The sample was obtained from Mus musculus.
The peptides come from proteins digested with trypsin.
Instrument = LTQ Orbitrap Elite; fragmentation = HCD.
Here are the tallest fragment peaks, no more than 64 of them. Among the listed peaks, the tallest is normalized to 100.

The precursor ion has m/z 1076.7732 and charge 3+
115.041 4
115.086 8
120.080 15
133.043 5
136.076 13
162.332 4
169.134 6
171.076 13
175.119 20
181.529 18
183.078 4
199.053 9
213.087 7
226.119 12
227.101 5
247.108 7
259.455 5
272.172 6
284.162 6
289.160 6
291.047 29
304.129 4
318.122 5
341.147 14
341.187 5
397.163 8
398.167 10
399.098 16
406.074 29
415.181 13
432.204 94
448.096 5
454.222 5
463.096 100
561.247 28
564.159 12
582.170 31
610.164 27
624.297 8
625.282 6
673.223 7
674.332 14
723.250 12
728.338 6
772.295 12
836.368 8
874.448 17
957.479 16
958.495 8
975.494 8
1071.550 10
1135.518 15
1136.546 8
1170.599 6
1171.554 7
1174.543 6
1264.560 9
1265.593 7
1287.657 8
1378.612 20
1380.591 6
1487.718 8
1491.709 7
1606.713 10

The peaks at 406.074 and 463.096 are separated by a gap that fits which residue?
The peaks are 57.022 apart, matching glycine (G) with residue mass 57.021.

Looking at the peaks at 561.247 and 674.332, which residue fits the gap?
Subtraction gives 113.085, which matches the residue mass of leucine or isoleucine (L/I) (113.084).

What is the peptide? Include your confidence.
C(pyrocam)M(ox)DGFLQDPEGNC(cam)VDINEC(cam)TSLLEPC(cam)R
Posterior probability: 90%

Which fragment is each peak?
175.12 is y1, 432.20 is y3, 561.25 is y4, 674.33 is y5, 874.45 is y7, 975.49 is y8, 1135.52 is y9, 1264.56 is y10, 1378.61 is y11, 1491.71 is y12, 1606.71 is y13, 291.05 is b2, 406.07 is b3, 463.10 is b4, 610.16 is b5, 723.25 is b6, 318.12 is y2-17, 415.18 is y3-17, 957.48 is y8-18, 399.10 is b4-64, 582.17 is a5, 213.09 is int. DP, 227.10 is int. PE, 341.15 is int. QDP, 398.17 is int. PEGN, 120.08 is immonium F, 133.04 is immonium C(cam)

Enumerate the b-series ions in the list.
b2, b3, b4, b5 and b6.

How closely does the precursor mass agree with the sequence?
Calculated m/z 1076.7731 implies an error of +0.1 ppm.

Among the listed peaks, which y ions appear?
y1, y3, y4, y5, y7, y8, y9, y10, y11, y12 and y13.

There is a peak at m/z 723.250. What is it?
The signal at m/z 723.250 corresponds to b6, namely the first 6 residues (CMDGFL), charge 1+.